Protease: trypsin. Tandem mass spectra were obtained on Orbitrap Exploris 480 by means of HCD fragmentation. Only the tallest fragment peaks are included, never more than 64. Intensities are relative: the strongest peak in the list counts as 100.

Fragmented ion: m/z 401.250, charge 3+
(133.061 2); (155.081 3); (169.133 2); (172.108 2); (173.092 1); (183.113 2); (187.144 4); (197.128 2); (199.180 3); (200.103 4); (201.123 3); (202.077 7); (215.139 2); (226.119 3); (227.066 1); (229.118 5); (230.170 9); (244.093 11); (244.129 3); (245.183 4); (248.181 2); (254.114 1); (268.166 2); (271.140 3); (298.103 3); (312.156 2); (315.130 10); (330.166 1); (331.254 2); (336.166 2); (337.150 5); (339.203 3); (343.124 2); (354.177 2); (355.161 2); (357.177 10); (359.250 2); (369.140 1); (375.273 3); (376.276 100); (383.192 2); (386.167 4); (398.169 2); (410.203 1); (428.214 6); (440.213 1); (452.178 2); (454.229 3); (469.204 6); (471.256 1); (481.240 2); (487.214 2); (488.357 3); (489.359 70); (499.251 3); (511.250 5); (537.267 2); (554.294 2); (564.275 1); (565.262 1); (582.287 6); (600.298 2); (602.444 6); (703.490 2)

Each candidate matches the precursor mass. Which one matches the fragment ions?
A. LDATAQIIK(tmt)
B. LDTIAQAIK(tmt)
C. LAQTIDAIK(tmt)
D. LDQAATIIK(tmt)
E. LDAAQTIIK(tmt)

Which one? D, LDQAATIIK(tmt).

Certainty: 99%
Marked peaks: int AT-H2O (155.081), int QA-CO (172.108), int AT (173.092), int TI-CO (187.144), int TI-H2O (197.128), int QA (200.103), a(2) (201.123), int TI (215.139), int AAT-H2O (226.119), b(2) (229.118), intact tag (230.170), int DQ (244.093), int AAT (244.129), y(2)++ (245.183), int QAA (271.140), int DQA (315.130), b(3) (357.177), y(1)-NH3 (359.250), y(1) (376.276), int DQAA (386.167), b(4)-H2O (410.203), b(4) (428.214), a(5) (471.256), b(5)-H2O (481.240), y(2) (489.359), b(5) (499.251), b(6)-H2O (582.287), b(6) (600.298), y(3) (602.444), y(4) (703.490)